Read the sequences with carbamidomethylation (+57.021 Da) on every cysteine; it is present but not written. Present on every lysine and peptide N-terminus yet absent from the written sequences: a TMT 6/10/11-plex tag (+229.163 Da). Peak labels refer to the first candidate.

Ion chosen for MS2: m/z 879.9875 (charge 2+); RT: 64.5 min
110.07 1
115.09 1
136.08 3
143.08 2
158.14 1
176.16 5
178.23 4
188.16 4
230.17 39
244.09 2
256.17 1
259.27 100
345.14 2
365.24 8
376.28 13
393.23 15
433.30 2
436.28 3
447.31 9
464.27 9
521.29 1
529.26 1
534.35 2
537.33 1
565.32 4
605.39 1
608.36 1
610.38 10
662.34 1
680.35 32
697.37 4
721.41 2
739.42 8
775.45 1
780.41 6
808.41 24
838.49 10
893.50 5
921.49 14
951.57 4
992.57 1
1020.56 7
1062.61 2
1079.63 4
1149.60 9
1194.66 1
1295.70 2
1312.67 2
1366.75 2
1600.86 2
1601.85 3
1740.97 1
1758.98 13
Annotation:
376.28	y(1)
447.31	y(2)
610.38	y(3)
739.42	y(4)
838.49	y(5)
951.57	y(6)
1079.63	y(7)
1194.66	y(8)
1295.70	y(9)
1366.75	y(10)
393.23	b(1)
464.27	b(2)
565.32	b(3)
680.35	b(4)
808.41	b(5)
921.49	b(6)
1020.56	b(7)
1149.60	b(8)
1312.67	b(9)
721.41	y(4)-H2O
1062.61	y(7)-NH3
662.34	b(4)-H2O
365.24	a(1)
436.28	a(2)
537.33	a(3)
780.41	a(5)
893.50	a(6)
992.57	a(7)
1758.98	prec
244.09	int. DQ
345.14	int. TDQ
136.08	Imm-Y
230.17	intact tag
Candidate sequences:
- YATDQIVEYAK (prob. 0.99)
Chemical formula: C75[13C]8H129N15[15N]2O24 | Calculated monoisotopic mass: 1757.9605 Da | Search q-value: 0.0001 | Protein match: Adenine phosphoribosyltransferase (apt, O34443) | Species: Bacillus subtilis | Stretches of unproven order: none

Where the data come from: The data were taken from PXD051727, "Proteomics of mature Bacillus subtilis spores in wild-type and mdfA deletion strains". Organism of origin: Bacillus subtilis PY79. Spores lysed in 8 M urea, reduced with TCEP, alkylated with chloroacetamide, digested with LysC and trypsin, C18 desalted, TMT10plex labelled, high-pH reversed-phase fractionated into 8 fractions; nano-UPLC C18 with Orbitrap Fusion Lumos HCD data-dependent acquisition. The peptides result from digestion with trypsin.